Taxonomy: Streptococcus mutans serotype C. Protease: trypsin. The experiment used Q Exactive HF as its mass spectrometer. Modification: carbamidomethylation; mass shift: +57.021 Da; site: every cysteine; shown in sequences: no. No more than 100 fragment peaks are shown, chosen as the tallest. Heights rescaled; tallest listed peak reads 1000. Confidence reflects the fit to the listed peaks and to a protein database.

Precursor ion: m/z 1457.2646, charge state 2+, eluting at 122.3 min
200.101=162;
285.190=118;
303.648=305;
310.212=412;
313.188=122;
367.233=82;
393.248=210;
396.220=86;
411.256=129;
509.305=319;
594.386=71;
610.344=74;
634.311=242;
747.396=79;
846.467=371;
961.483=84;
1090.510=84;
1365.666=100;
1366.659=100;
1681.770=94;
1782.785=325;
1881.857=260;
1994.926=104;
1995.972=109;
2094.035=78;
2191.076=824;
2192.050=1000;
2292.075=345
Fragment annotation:
| m/z | ion |
|---|---|
| 634.311 | y_5 |
| 747.396 | y_6 +L |
| 846.467 | y_7 +V |
| 961.483 | y_8 +D |
| 1090.510 | y_9 +E |
| 1365.666 | y_11 +QF |
| 1681.770 | y_14 +NSD |
| 1782.785 | y_15 +T |
| 1881.857 | y_16 +V |
| 1994.926 | y_17 +I |
| 2094.035 | y_18 +V |
| 2191.076 | y_19 +P |
| 200.101 | b_3 +AAG |
| 313.188 | b_4 +L |
| 509.305 | b_6 +PV |
| 285.190 | a_4 |
| 310.212 | internal LPV |
| 367.233 | internal GLPV |
| 411.256 | internal PVIT |
| 1366.659 | y_11 M+1 |
Matches:
1. AAGLPVITPVIVTNSDQFEDVLTTQER [confident]
Modified residues: none
Molecular formula: C128H209N33O44
Calculated monoisotopic mass: 2912.5131 Da
Mass error: +0.5 ppm
Share of listed intensity explained: 65%
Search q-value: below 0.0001
Observed mass: 2912.515 Da
Order taken from the database: A1-G3, P5-V6, I7-T8, N14-D16, Q17-F18, T23-R27